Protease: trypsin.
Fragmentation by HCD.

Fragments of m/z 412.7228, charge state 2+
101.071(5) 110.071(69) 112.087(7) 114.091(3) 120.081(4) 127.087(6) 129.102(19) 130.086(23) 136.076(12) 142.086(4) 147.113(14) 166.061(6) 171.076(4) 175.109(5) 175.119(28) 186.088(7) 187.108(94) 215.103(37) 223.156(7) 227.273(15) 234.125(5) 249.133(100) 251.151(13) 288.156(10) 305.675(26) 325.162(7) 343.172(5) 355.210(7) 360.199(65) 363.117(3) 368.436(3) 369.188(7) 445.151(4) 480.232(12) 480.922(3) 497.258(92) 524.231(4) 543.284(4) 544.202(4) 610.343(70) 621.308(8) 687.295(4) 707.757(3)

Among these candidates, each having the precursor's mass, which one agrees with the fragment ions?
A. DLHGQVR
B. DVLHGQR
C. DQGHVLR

Select B (DVLHGQR). b and y ions matched: 2 for A, 8 for B and 2 for C.

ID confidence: 99%
Peak annotations: {"imm. Q": 101.071, "imm. H": 110.071, "imm. R-NH3": 112.087, "y1": 175.119, "internal GQ": 186.088, "a2": 187.108, "b2": 215.103, "internal LH-CO": 223.156, "y4++": 249.133, "internal LH": 251.151, "y5++": 305.675, "y3-NH3": 343.172, "y6++": 355.210, "y3": 360.199, "y4-NH3": 480.232, "y4": 497.258, "y5": 610.343}